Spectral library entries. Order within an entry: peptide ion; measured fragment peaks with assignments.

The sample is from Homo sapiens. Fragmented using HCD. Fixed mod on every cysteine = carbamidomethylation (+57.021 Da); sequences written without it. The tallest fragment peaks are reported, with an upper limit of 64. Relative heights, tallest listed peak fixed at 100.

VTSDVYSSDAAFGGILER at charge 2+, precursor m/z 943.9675
106.0583 Th / 7
126.0554 Th / 9
129.1023 Th / 9
136.0766 Th / 17 "imm Y"
161.4918 Th / 8
173.1292 Th / 17 "a2"
175.1197 Th / 27 "y1"
183.1145 Th / 10 "b2-H2O"
195.1156 Th / 7
201.1247 Th / 36 "b2"
214.1575 Th / 16
263.1462 Th / 8
284.1230 Th / 9
302.1378 Th / 9 "internal SDV"
304.1164 Th / 12 "internal TSD"
304.1645 Th / 11 "y2"
358.6405 Th / 10
375.1896 Th / 11 "a4"
385.1734 Th / 18 "b4-H2O"
403.1852 Th / 85 "b4"
492.7898 Th / 15
502.2454 Th / 9 "b5"
566.2451 Th / 10
644.3776 Th / 41 "y6"
646.8831 Th / 14
650.9090 Th / 8
694.9141 Th / 11
695.4093 Th / 33
743.4322 Th / 18
743.9359 Th / 49
791.4406 Th / 28 "y7"
791.9605 Th / 37
792.4642 Th / 74
841.0020 Th / 13
841.3832 Th / 11
862.4724 Th / 10 "y8"
889.5075 Th / 12
933.5145 Th / 40 "y9"
934.4927 Th / 12
934.9083 Th / 11
952.4850 Th / 11
984.5564 Th / 16
1048.5306 Th / 39 "y10"
1092.5826 Th / 12
1135.5920 Th / 72 "y11"
1222.6217 Th / 89 "y12"
1224.5967 Th / 16
1385.6809 Th / 100 "y13"
1387.6538 Th / 30
1496.7222 Th / 11
Estimated confidence: confident, 99%

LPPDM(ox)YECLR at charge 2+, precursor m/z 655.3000
120.0804 Th / 2
126.0550 Th / 5
129.1023 Th / 15
130.0859 Th / 2
131.1177 Th / 3
136.0759 Th / 3 "imm Y"
147.1128 Th / 4
158.0920 Th / 1 "y1-NH3"
167.1175 Th / 2
175.1190 Th / 13 "y1"
183.1493 Th / 24 "a2"
185.0921 Th / 3 "internal PD-CO"
197.1647 Th / 1
211.1442 Th / 12 "b2"
213.0868 Th / 5 "internal PD"
225.1228 Th / 2
226.1188 Th / 3
235.1184 Th / 2
242.1494 Th / 2
244.1404 Th / 2
282.1450 Th / 1
288.2033 Th / 2 "y2"
310.1399 Th / 3 "internal PPD"
360.1223 Th / 3 "internal PDM(ox)"
417.1902 Th / 2
448.2339 Th / 5 "y3"
469.7060 Th / 1
490.2243 Th / 2
502.2280 Th / 2
518.2319 Th / 16 "y8-CH4SO²⁺"
529.7902 Th / 6
541.2236 Th / 3 "y8-H2O²⁺"
550.2308 Th / 34 "y8²⁺"
553.2514 Th / 2
561.2615 Th / 6
566.7582 Th / 63 "y9-CH4SO²⁺"
577.2748 Th / 6 "y4"
589.7527 Th / 6 "y9-H2O²⁺"
598.7573 Th / 100 "y9²⁺"
611.3475 Th / 2
612.3539 Th / 3
622.8229 Th / 4
696.4056 Th / 2
697.4071 Th / 3
700.8674 Th / 4
740.3406 Th / 9 "y5"
751.3922 Th / 2
799.8986 Th / 2
808.4120 Th / 9
823.3762 Th / 14 "y6-CH4SO"
863.9274 Th / 2
887.3738 Th / 8 "y6"
938.4057 Th / 13 "y7-CH4SO"
1002.4019 Th / 12 "y7"
1008.4382 Th / 2
1018.4333 Th / 2
1035.4564 Th / 85 "y8-CH4SO"
1056.4038 Th / 2
1067.5404 Th / 2
1082.4260 Th / 2 "y8-NH3"
1099.4545 Th / 56 "y8"
1132.5020 Th / 4 "y9-CH4SO"
1196.5060 Th / 3 "y9"
1227.6208 Th / 1
Estimated confidence: confident, 99%

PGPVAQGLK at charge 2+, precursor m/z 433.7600
120.0806 Th / 4
127.0864 Th / 25 "a2"
129.1021 Th / 14 "y1-H2O"
130.0861 Th / 13 "y1-NH3"
147.1128 Th / 20 "y1"
155.0815 Th / 42 "b2"
158.0923 Th / 19
169.1335 Th / 30 "internal PV-CO"
175.1189 Th / 65
197.1283 Th / 10 "internal PV"
200.1026 Th / 4 "internal AQ"
226.1546 Th / 5
231.0971 Th / 6
231.1338 Th / 5
241.0817 Th / 5
254.1496 Th / 9 "internal GPV"
257.1242 Th / 10 "internal AQG"
259.0922 Th / 4
260.1965 Th / 5 "y2"
268.1652 Th / 6 "internal PVA"
269.1243 Th / 5
271.1760 Th / 3
287.1349 Th / 4
297.1920 Th / 4
299.1712 Th / 4 "internal VAQ"
304.1613 Th / 53
317.2180 Th / 22 "y3"
322.1870 Th / 3
323.2074 Th / 12 "a4"
325.1867 Th / 9 "internal GPVA"
337.1865 Th / 3
342.2129 Th / 9
351.2025 Th / 7 "b4"
356.7208 Th / 29 "y7²⁺"
365.1807 Th / 3
370.2080 Th / 6 "internal AQGL"
380.1559 Th / 6
394.2442 Th / 4 "a5"
396.2239 Th / 6 "internal PVAQ"
398.1661 Th / 16
408.2227 Th / 3
415.1927 Th / 30
416.1746 Th / 13
416.2014 Th / 4
422.2393 Th / 6 "b5"
427.2656 Th / 6 "y4-H2O"
428.2493 Th / 12 "y4-NH3"
436.2176 Th / 4
445.2759 Th / 17 "y4"
453.2445 Th / 11 "internal PVAQG"
481.2761 Th / 3
510.2659 Th / 4
516.3130 Th / 72 "y5"
538.3327 Th / 5
566.3288 Th / 5 "internal PVAQGL"
595.3547 Th / 5
605.3378 Th / 4
607.3179 Th / 5 "b7"
615.3814 Th / 43 "y6"
623.3494 Th / 4
712.4340 Th / 50 "y7"
751.4471 Th / 4
752.4274 Th / 4 "y8-NH3"
769.4555 Th / 100 "y8"
Estimated confidence: confident, 99%

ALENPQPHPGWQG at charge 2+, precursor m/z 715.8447
101.0715 Th / 7 "imm Q"
102.0554 Th / 9 "imm E"
110.0717 Th / 6 "imm H"
115.0868 Th / 5
129.1022 Th / 6
130.0654 Th / 5
141.0658 Th / 6
157.1336 Th / 72 "a2"
159.0919 Th / 4 "imm W"
181.0606 Th / 3
185.1286 Th / 67 "b2"
186.0879 Th / 7 "y2-H2O"
187.0714 Th / 5 "y2-NH3"
198.0877 Th / 4
199.0714 Th / 4
204.0990 Th / 7 "y2"
207.1244 Th / 4 "internal PH-CO"
216.0978 Th / 6 "internal EN-CO"
226.0830 Th / 16 "internal EN-H2O"
226.1181 Th / 21 "internal PQ"
235.1198 Th / 6 "internal PH"
237.1225 Th / 4
243.1332 Th / 6 "internal LE"
244.0927 Th / 18 "internal EN"
314.1710 Th / 19 "b3"
340.1600 Th / 5 "internal NPQ"
341.1616 Th / 6 "y6²⁺"
357.1768 Th / 5 "internal LEN"
383.1926 Th / 9
385.1717 Th / 5
428.2145 Th / 11 "b4"
460.2304 Th / 16 "internal PQPH"
464.7252 Th / 5
469.2183 Th / 6 "internal PGWQ"
493.7272 Th / 5 "y9-NH3²⁺"
502.2411 Th / 33 "y9²⁺"
525.2636 Th / 4 "b5"
542.2302 Th / 4
544.2518 Th / 53 "y5"
559.2643 Th / 5 "y10²⁺"
574.2714 Th / 4
575.2771 Th / 4 "internal PHPGW"
636.2963 Th / 3 "b6-NH3"
681.3077 Th / 6 "y6"
687.3954 Th / 7
703.3245 Th / 8
709.3762 Th / 6
709.7079 Th / 4
761.3404 Th / 5 "y7-NH3"
778.3627 Th / 68 "y7"
800.3838 Th / 6
888.4153 Th / 5
889.3963 Th / 9 "y8-NH3"
906.4301 Th / 5 "y8"
928.4421 Th / 6
968.4315 Th / 3
986.4509 Th / 5 "y9-NH3"
1003.4736 Th / 100 "y9"
1100.4794 Th / 4 "y10-NH3"
1117.5189 Th / 26 "y10"
1228.5676 Th / 5
1229.5387 Th / 5 "y11-NH3"
1246.5635 Th / 15 "y11"
1257.5208 Th / 6
Estimated confidence: confident, 99%